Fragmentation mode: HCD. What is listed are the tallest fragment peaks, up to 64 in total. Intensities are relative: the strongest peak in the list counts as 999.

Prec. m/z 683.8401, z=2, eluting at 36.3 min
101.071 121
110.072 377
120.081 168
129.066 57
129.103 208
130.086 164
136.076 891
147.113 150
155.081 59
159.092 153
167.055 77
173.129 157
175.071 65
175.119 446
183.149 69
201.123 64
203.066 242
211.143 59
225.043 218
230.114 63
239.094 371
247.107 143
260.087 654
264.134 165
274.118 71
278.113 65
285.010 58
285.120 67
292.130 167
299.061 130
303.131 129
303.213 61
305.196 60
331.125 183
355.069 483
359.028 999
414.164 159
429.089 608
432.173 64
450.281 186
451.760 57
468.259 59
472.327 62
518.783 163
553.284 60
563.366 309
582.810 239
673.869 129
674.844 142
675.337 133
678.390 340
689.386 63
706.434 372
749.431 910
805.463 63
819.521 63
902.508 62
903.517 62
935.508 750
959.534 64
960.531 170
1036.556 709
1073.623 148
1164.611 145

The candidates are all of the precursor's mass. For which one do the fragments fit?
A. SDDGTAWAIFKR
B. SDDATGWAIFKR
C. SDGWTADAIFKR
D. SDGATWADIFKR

Candidate D: SDGATWADIFKR.

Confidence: 99%
Annotated peaks:
m/z 175.119: y(1)
m/z 303.213: y(2)
m/z 450.281: y(3)
m/z 563.366: y(4)
m/z 678.390: y(5)
m/z 749.431: y(6)
m/z 935.508: y(7)
m/z 468.259: y(7)²⁺
m/z 1036.556: y(8)
m/z 518.783: y(8)²⁺
m/z 1164.611: y(10)
m/z 582.810: y(10)²⁺
m/z 203.066: b(2)
m/z 260.087: b(3)
m/z 331.125: b(4)
m/z 432.173: b(5)
m/z 414.164: b(5)-H2O
m/z 175.071: a(2)
m/z 303.131: a(4)
m/z 674.844: p-H2O²⁺
m/z 101.071: int(GA-CO)
m/z 129.066: int(GA)
m/z 230.114: int(GAT)
m/z 120.081: Imm-F
m/z 159.092: Imm-W